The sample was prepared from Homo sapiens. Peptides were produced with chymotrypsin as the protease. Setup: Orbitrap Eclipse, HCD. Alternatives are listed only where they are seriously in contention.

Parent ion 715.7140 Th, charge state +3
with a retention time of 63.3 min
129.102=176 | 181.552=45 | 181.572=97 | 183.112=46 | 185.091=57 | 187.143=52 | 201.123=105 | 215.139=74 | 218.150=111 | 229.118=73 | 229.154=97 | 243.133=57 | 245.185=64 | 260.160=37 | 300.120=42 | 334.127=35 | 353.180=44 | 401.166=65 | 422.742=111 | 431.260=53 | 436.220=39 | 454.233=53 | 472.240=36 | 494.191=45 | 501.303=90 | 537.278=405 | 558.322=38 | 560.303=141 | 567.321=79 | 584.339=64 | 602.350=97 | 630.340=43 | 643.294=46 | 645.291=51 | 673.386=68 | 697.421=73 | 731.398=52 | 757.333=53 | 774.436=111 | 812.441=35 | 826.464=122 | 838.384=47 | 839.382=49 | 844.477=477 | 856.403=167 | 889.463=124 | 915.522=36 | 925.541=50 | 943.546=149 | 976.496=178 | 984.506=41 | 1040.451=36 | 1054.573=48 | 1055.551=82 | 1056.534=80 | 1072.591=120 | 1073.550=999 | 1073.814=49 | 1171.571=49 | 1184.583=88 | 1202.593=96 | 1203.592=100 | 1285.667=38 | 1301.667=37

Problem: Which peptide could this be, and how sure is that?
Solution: TGKTITLEVEPSDTIENVKA
Assignment confidence: almost certain
Alternative assignments: none close

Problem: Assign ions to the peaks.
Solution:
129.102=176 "?" | 181.552=45 "?" | 181.572=97 "?" | 183.112=46 "?" | 185.091=57 "internal-PS" | 187.143=52 "internal-TI-CO" | 201.123=105 "y2-NH3+" | 215.139=74 "internal-TI" | 218.150=111 "y2+" | 229.118=73 "internal-EV" | 229.154=97 "?" | 243.133=57 "internal-LE" | 245.185=64 "?" | 260.160=37 "?" | 300.120=42 "internal-PSD" | 334.127=35 "?" | 353.180=44 "?" | 401.166=65 "internal-PSDT" | 422.742=111 "b8++" | 431.260=53 "y4+" | 436.220=39 "?" | 454.233=53 "?" | 472.240=36 "?" | 494.191=45 "?" | 501.303=90 "b5+" | 537.278=405 "y10++" | 558.322=38 "?" | 560.303=141 "y5+" | 567.321=79 "?" | 584.339=64 "b6-H2O+" | 602.350=97 "b6+" | 630.340=43 "?" | 643.294=46 "internal-PSDTIE" | 645.291=51 "?" | 673.386=68 "y6+" | 697.421=73 "b7-H2O+" | 731.398=52 "?" | 757.333=53 "?" | 774.436=111 "y7+" | 812.441=35 "?" | 826.464=122 "b8-H2O+" | 838.384=47 "?" | 839.382=49 "?" | 844.477=477 "b8+" | 856.403=167 "?" | 889.463=124 "y8+" | 915.522=36 "?" | 925.541=50 "b9-H2O+" | 943.546=149 "b9+" | 976.496=178 "y9+" | 984.506=41 "?" | 1040.451=36 "?" | 1054.573=48 "b10-H2O+" | 1055.551=82 "?" | 1056.534=80 "?" | 1072.591=120 "b10+" | 1073.550=999 "y10+" | 1073.814=49 "?" | 1171.571=49 "?" | 1184.583=88 "y11-H2O+" | 1202.593=96 "y11+" | 1203.592=100 "y11+ M+1" | 1285.667=38 "?" | 1301.667=37 "y12+"

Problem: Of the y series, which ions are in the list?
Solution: y2, y4, y5, y6, y7, y8, y9, y10, y11 and y12.

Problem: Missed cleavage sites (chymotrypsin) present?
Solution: 1 skipped, after L7.

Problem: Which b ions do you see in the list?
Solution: b5, b6, b8, b9 and b10.

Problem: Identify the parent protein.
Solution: Ubiquitin-ribosomal protein eL40 fusion protein (UBA52, P62987), residues 9 to 28; the same sequence is also encoded elsewhere (other genes: 3).